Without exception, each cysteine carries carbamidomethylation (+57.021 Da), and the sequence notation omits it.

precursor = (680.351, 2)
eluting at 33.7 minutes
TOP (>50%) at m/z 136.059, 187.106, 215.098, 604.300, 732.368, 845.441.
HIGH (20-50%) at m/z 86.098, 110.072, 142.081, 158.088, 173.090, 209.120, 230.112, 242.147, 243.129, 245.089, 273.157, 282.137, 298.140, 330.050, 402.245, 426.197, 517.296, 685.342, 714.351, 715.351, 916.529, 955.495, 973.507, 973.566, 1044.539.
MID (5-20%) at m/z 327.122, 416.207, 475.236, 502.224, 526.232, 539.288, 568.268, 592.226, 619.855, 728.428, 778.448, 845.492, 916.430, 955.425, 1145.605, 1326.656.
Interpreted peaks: 402.25 y3, 604.30 y5, 732.37 y6, 845.44 y7, 973.51 y9, 1044.54 y10, 1145.61 y11, 215.10 b2, 158.09 y1-NH3, 714.35 y6-H2O, 715.35 y6-NH3, 955.50 y9-H2O, 298.14 b3-H2O, 426.20 b5-H2O, 187.11 a2, 173.09 internal-TA, 230.11 internal-TAG, 242.15 internal-IQ, 86.10 imm L/I
Hits:
  DVTAGAIQSDINR - 0.50
  DVTAGALQSDINR - 0.50
The sequence fits with Ile and with Leu.
Measured neutral mass: 1358.687 Da

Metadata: Proteolytic enzyme: trypsin.